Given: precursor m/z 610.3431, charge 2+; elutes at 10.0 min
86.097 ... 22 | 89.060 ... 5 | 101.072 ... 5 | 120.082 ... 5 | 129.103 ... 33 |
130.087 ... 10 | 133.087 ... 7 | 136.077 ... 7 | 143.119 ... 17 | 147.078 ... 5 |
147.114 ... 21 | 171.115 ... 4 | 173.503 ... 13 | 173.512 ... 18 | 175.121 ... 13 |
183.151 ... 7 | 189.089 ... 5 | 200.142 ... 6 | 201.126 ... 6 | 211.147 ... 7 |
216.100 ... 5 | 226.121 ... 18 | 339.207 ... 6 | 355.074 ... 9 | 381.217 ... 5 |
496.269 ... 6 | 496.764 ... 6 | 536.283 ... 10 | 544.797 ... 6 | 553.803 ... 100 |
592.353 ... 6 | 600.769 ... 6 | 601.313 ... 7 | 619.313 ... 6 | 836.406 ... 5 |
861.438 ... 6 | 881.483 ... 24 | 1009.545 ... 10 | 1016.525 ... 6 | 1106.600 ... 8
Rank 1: IPQSYENLKK
Conf.: very likely
Molecular formula: C55H90N14O17
Calculated mass: 1218.6608 Da
Error: +8.9 ppm
Bond coverage: 4 of 9
Observed mass: 1218.672 Da
Residues whose order the peaks leave open: S4-K9
Assigned peaks: y1 +K 147.114, y7 881.483, y8 +Q 1009.545, y9 +P 1106.600, y9 2+ 553.803, b2 +IP 211.147, b3 +Q 339.207, y1-H2O 129.103, y1-NH3 130.087, y8-H2O 2+ 496.269, y8-NH3 2+ 496.764, y9-H2O 2+ 544.797, a2 183.151, int. QS 216.100, int. PQ 226.121, imm L/I 86.097, imm Q 101.072, imm Y 136.077

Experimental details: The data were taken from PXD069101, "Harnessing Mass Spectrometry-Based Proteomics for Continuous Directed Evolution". Derived from Saccharomyces cerevisiae. Sample details: method: nano C18 LC, Orbitrap Fusion DDA, label-free. Peptides were produced with trypsin as the protease. Fragmentation was done with HCD.